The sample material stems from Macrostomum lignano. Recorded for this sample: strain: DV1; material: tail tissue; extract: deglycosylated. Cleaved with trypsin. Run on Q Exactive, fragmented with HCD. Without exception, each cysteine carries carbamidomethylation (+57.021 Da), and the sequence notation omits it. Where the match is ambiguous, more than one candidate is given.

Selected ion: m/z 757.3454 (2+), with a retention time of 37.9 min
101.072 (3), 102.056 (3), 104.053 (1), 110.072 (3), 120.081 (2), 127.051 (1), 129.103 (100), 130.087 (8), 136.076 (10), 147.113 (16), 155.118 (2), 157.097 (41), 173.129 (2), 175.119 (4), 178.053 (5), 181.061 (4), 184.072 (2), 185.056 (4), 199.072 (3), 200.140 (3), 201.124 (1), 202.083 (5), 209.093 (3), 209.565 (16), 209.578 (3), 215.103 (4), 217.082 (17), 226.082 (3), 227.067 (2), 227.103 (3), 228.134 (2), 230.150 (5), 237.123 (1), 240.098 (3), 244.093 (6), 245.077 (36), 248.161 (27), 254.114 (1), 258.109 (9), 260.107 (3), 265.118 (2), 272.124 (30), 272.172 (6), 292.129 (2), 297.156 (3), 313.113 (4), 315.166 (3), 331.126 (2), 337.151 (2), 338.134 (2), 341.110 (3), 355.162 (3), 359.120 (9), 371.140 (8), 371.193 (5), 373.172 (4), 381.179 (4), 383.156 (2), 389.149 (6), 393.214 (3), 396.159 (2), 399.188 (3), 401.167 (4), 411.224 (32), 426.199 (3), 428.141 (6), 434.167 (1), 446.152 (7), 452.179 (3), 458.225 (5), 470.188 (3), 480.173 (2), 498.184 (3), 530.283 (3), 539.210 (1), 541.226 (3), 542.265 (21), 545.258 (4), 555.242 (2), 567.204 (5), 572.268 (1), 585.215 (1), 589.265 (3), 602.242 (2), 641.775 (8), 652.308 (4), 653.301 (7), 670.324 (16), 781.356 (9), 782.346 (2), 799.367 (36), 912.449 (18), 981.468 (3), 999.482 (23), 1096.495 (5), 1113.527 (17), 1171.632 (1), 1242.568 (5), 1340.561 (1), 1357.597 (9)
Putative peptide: GVDENSIEQMYTK (prob. 99%)
Molecular formula: C63H100N16O25S
Calculated mass: 1512.6766 Da
Precursor error: -0.2 ppm
Observed mass: 1512.676 Da
Peak identities: y1 (147.113); y2 (248.161); y3 (411.224); y4 (542.265); y5 (670.324); y6 (799.367); y7 (912.449); y8 (999.482); y9 (1113.527); y10 (1242.568); y11 (1357.597); b2 (157.097); b3 (272.124); b4 (401.167); b6 (602.242); y1-NH3 (130.087); y2-H2O (230.150); y3-H2O (393.214); y5-H2O (652.308); y5-NH3 (653.301); y6-H2O (781.356); y6-NH3 (782.346); y8-H2O (981.468); y9-NH3 (1096.495); y11-NH3 (1340.561); b3-H2O (254.114); b4-H2O (383.156); b5-NH3 (498.184); b6-NH3 (585.215); a2 (129.103); a4 (373.172); internal SI-CO (173.129); internal NS-H2O (184.072); internal SI (201.124); internal NS (202.083); internal VD (215.103); internal DE-CO (217.082); internal EN-H2O (226.082); internal DE-H2O (227.067); internal YT-CO (237.123); internal EQ-H2O (240.098); internal EN (244.093); internal DE (245.077); internal EQ (258.109); internal QM (260.107); internal YT (265.118); internal NSI-H2O (297.156); internal ENS-H2O (313.113); internal NSI (315.166); internal ENS (331.126); internal DEN-H2O (341.110); internal DEN (359.120); internal EQM-H2O (371.140); internal IEQ (371.193); internal EQM (389.149); internal MYT (396.159); internal DENS (446.152); internal SIEQ (458.225); Q immonium (101.072); E immonium (102.056); M immonium (104.053); Y immonium (136.076)